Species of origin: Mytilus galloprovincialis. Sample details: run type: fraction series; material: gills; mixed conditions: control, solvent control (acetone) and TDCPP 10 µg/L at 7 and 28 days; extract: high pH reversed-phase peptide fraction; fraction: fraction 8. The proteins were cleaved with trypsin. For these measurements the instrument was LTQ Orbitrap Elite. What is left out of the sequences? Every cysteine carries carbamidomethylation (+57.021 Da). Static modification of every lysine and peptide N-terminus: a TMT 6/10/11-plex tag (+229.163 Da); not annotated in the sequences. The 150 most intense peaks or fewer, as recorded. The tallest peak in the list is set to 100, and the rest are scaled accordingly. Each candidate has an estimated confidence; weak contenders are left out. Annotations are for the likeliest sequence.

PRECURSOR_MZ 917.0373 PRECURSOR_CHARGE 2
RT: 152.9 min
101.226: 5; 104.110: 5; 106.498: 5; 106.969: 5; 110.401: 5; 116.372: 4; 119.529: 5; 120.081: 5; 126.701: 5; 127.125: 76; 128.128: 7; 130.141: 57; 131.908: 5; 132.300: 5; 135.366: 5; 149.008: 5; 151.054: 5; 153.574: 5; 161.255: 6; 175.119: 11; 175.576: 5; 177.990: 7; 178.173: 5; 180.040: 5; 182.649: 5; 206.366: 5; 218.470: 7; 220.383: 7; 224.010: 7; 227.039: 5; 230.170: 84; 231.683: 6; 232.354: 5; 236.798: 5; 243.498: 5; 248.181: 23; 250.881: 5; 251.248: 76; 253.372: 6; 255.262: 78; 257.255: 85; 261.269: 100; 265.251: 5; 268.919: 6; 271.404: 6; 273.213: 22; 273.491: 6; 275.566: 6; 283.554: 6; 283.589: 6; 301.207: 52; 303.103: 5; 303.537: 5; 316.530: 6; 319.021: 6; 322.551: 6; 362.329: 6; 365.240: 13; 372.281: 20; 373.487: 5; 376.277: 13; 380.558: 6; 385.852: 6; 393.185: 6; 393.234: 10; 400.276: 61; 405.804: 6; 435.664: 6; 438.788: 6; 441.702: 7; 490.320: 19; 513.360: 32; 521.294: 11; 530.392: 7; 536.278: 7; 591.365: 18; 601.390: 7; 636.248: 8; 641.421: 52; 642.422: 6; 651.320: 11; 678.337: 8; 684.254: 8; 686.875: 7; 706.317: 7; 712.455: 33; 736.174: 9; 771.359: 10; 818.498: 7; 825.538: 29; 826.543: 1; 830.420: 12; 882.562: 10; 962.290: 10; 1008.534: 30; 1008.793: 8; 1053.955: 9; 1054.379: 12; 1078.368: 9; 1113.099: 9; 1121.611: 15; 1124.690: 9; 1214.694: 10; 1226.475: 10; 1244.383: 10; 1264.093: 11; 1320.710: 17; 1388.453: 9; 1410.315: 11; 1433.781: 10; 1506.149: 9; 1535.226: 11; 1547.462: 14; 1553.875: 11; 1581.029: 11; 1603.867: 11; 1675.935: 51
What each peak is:
y1	376.277
y2	490.320
y3	591.365
y7	1008.534
y8	1121.611
y10	1320.710
y11	1433.781
b1	301.207
b2	400.276
b3	513.360
b4	641.421
b5	712.455
b6	825.538
b7	882.562
a1	273.213
a2	372.281
intact tag	230.170
reporter ion	127.125
reporter ion	128.128
reporter ion	130.141
b4 isotope	642.422
b6 isotope	826.543
Likeliest peptide: AVIQALGSCLTNK
Conf.: high, 99%
PTMs: only the fixed ones
Elemental formula: C74[13C]8H143N19[15N]2O23S
Intensity explained: 39%
Bonds covered: 10 of 12
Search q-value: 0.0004
Measured neutral mass: 1832.060 Da